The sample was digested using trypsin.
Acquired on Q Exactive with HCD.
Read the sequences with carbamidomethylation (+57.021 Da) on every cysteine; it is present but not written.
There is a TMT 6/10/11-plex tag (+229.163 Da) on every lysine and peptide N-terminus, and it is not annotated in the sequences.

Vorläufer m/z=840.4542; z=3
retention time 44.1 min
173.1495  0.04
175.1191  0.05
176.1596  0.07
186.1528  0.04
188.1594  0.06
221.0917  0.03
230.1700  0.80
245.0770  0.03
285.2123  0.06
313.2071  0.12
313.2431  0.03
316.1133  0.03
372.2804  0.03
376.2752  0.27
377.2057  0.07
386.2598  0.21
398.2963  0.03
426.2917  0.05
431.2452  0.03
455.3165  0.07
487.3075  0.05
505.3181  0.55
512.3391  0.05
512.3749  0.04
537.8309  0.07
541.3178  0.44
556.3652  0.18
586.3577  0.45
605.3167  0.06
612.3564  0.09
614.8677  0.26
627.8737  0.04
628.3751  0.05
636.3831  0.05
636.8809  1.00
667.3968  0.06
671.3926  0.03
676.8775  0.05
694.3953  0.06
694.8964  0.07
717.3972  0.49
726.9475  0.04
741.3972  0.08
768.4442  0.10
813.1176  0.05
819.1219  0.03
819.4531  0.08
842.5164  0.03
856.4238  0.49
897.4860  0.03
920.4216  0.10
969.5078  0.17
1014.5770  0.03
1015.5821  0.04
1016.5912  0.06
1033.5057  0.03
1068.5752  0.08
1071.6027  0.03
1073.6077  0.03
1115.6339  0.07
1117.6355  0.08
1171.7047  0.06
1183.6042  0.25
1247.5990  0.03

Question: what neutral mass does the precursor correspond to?
(m/z − 1.00728) × 3 = 2518.341 Da.

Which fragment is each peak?
y1 +K 376.2752; y2 +E 505.3181; y4 +PD 717.3972; y5 2+ +K 537.8309; y6 +P 1171.7047; y6 2+ 586.3577; y7 2+ +T 636.8809; y8 2+ +N[Deamidated] 694.3953; b1 +M[Oxidation] 377.2057; b3 +LD 605.3167; b6 +AED 920.4216; b7 +I 1033.5057; b9 +VN[Deamidated] 1247.5990; y2-H2O 487.3075; y7-H2O 2+ 627.8737; b2-CH4SO 426.2917; b3-CH4SO 541.3178; b4-CH4SO 612.3564; b5-CH4SO 741.3972; b6-CH4SO 856.4238; b7-CH4SO 969.5078; b8-CH4SO 1068.5752; b9-CH4SO 1183.6042; parent-CH4SO 3+ 819.1219; int(ED) 245.0770; int(DAE) 316.1133; int(PK) 455.3165; int(TPK) 556.3652; int(PKPD) 667.3968; int(N[Deamidated]TPK) 671.3926; whole tag 230.1700; y7-H2O 2+ 13C 628.3751; y8 2+ 13C 694.8964; parent-CH4SO 3+ 13C 819.4531

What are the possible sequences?
M[Oxidation]LDAEDIVN[Deamidated]TPKPDEK (secure, 99%)